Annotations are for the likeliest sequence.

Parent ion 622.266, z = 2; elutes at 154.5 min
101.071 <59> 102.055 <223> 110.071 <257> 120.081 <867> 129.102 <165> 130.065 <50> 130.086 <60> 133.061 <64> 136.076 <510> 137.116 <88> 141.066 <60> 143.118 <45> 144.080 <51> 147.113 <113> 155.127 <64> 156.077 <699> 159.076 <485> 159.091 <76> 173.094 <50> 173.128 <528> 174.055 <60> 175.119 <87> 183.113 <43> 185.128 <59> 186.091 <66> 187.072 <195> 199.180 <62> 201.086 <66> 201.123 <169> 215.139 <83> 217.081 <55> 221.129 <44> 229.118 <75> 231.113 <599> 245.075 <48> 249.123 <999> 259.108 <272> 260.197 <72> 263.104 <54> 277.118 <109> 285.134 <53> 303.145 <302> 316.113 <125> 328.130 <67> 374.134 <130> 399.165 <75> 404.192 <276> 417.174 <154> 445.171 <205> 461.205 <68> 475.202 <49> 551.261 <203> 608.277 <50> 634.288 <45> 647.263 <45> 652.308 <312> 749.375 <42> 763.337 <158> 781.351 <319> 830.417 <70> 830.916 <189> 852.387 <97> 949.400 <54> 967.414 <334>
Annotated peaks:
102.06: a1
110.07: immonium H
120.08: immonium F
156.08: y1
159.08: N(deam)A-CO internal
187.07: N(deam)A internal
201.09: AE internal
249.12: a2
259.11: b2-H2O
263.10: FN(deam) internal
277.12: b2
285.13: y2-H2O
303.15: y2
316.11: N(deam)AE internal
374.13: b3-H2O
404.19: y3
445.17: b4-H2O
475.20: y8-H2O²⁺
551.26: y4
652.31: y5
763.34: y6-H2O
781.35: y6
852.39: y7
949.40: y8-H2O
967.41: y8
Ranked matches:
- EFN(deam)AETFTFH, probability 99%
Chemical formula: C58H74N12O19
Explained intensity: 61%
Cleavages seen: 8 of 9
Protein match: Albumin (ALB, P02768)
Protein positions: 525-534
Measured neutral mass: 1242.517 Da

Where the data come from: Organism(s): Homo sapiens. The study characterizes the proteome of gland-confined prostate tumors and adjacent non-malignant prostate tissue from FFPE radical prostatectomy specimens. Each sample was mixed with a super-SILAC reference standard and fractionated before LC-MS/MS; this part holds fractions of a few individual samples. Experimental condition: material: FFPE prostate tissue; method: super-SILAC spike-in, SAX fractionation, Q Exactive. Fragmentation technique: HCD.